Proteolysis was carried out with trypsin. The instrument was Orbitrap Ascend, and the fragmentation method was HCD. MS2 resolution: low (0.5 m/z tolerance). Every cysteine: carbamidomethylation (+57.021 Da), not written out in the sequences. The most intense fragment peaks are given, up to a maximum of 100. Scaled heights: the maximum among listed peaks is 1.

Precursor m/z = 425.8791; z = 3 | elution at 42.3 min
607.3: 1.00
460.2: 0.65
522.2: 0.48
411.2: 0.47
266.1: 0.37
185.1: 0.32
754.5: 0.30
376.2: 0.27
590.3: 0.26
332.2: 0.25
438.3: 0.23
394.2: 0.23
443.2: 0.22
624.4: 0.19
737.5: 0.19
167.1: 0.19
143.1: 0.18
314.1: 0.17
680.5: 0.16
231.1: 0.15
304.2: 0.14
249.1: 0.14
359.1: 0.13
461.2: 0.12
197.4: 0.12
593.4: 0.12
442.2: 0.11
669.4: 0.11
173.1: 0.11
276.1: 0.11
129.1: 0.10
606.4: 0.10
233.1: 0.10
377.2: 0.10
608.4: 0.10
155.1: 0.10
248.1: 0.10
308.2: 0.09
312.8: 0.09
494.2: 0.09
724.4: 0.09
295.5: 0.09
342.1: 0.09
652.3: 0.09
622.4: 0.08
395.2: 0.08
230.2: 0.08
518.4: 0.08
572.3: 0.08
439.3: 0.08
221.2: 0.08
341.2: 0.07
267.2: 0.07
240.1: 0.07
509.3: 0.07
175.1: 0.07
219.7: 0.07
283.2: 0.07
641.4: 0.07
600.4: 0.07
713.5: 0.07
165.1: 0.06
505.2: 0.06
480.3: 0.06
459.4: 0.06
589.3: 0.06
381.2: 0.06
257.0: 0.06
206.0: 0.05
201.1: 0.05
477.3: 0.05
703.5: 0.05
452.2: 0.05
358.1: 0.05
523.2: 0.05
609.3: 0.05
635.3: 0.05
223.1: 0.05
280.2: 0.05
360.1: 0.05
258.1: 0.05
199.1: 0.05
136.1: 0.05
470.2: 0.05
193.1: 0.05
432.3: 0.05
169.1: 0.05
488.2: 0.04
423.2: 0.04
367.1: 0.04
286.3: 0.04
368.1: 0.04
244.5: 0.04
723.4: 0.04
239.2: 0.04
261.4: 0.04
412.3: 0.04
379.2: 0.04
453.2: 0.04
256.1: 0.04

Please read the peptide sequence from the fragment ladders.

Precursor m/z 425.8791 at 3+ works out to 1274.615 Da neutral mass.

For the y series, read from the C-terminus and start from water plus a proton (19.018):
y(n) 185.1: +166.1 = a gap that this step does not resolve
y(n) 332.2: +147.1 = F
y(n) 460.2: +128.0 = K/Q
y(n) 607.3: +147.1 = F
y(n) 754.5: +147.2 = F
Delta mass, final y ion to intact peptide (MH+): 521.1 = a gap that this step does not resolve

Stepping through the b ions from the N-terminus, beginning from a proton (1.007):
b2 266.1: +265.1 = possibly H + K/Q (order not shown)
b3 394.2: +128.1 = K/Q
b4 522.2: +128.0 = K/Q
b5 669.4: +147.2 = F

Combined: [265.1 Da](K/Q)(K/Q)FF(K/Q)F[166.1 Da]. These steps give only the mass of each gap.

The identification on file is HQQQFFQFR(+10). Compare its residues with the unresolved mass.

HQ weighs 265.117, for the gap of 265.1.
R(+10) weighs 166.109, for the gap of 166.1.
The peptide's calculated mass is 1274.618 Da.

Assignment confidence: near certain
Annotated peaks:
| m/z | ion |
|---|---|
| 185.1 | y1 |
| 332.2 | y2 |
| 460.2 | y3 |
| 607.3 | y4 |
| 304.2 | y4 2+ |
| 754.5 | y5 |
| 266.1 | b2 |
| 394.2 | b3 |
| 522.2 | b4 |
| 669.4 | b5 |
| 314.1 | y2-H2O |
| 443.2 | y3-NH3 |
| 590.3 | y4-NH3 |
| 248.1 | b2-H2O |
| 249.1 | b2-NH3 |
| 376.2 | b3-H2O |
| 442.2 | y3-H2O or y6 2+ |
| 395.2 | b3 13C |
| 461.2 | y3 13C |
| 523.2 | b4 13C |
| 608.4 | y4 13C |